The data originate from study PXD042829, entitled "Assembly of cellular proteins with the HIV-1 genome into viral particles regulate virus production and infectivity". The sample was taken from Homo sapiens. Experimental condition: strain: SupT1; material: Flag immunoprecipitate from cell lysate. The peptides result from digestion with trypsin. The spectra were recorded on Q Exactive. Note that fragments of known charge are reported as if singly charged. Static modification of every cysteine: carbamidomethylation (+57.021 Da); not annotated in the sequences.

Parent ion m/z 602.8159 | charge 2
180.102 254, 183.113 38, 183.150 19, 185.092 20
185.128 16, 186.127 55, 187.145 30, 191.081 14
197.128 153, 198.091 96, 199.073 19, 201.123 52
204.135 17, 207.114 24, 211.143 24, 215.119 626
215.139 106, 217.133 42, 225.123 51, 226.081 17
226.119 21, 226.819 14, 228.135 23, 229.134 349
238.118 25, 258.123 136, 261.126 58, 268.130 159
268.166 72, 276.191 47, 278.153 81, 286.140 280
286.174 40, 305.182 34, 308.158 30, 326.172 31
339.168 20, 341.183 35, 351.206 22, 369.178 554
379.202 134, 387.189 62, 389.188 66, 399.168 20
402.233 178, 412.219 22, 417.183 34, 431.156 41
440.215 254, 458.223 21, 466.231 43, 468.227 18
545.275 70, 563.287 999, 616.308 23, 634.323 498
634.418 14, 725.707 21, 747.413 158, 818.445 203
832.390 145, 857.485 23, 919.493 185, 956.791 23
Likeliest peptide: EEKALNLEMK
Certainty: probable
Calculated mass: 1203.6169 Da; Matched intensity: 28%; Backbone bonds with an ion: 4 of 9; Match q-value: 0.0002; Source protein: WD repeat-containing protein 87 (WDR87, Q6ZQQ6); Position in protein: 1959-1968; Residues whose order the peaks leave open: E1-K3, N6-E8, M9-K10
Peak identities:
278.15	y_2 +MK
634.32	y_5 +NLE
747.41	y_6 +L
818.45	y_7 +A
387.19	b_3 +EEK
458.22	b_4 +A
261.13	y_2-NH3
389.19	y_3-H2O
616.31	y_5-H2O
369.18	b_3-H2O
440.22	b_4-H2O